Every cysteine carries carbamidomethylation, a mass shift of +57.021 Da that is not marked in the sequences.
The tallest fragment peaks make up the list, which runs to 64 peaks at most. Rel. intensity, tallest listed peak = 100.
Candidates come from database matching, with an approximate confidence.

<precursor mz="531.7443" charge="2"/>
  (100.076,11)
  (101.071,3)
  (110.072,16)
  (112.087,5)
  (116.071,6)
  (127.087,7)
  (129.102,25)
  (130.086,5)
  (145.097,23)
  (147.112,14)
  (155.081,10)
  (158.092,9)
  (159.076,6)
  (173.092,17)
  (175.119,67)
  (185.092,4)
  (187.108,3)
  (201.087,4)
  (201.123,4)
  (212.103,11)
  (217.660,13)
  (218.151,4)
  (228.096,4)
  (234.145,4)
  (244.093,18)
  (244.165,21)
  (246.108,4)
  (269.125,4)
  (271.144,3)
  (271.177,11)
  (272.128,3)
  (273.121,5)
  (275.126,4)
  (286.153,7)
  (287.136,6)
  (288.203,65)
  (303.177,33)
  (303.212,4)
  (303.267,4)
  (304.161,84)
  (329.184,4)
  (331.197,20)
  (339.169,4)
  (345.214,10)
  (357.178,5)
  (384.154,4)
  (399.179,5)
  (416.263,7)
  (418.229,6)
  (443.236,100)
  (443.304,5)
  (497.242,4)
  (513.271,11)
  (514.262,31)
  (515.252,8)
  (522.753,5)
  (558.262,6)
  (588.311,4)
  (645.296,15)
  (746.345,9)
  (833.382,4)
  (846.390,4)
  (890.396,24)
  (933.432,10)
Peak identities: 443.236 is y4, 175.119 is y1, 890.396 is y9, 145.097 is a2, 173.092 is b2, 645.296 is y6, 212.103 is b3-18, 155.081 is b2-18, 746.345 is y7, 158.092 is y1-17, 558.262 is y5, 112.087 is imm(R-17), 228.096 is int. TGS-18, 269.125 is int. PGN, 246.108 is int. TGS, 833.382 is y8, 384.154 is int. DPGN
Putative peptide: ATGSTSDPGNR
Certainty: 99%
Modifications: none
Calculated monoisotopic mass: 1061.4738 Da
Precursor mass error: +0.3 ppm
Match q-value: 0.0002
From protein: Ubiquitin carboxyl-terminal hydrolase CYLD (CYLD, Q9NQC7)
Residues: 339-349
Neutral mass: 1061.474 Da
Order taken from the database: A1-T2, P8-N10

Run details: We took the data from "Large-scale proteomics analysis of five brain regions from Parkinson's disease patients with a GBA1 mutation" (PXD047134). This sample is of Homo sapiens origin. Sample conditions: material: brain tissue; clinical group: idiopathic Parkinson's disease. The digest was prepared with trypsin. For these measurements the instrument was Q Exactive HF and fragmentation was done by HCD.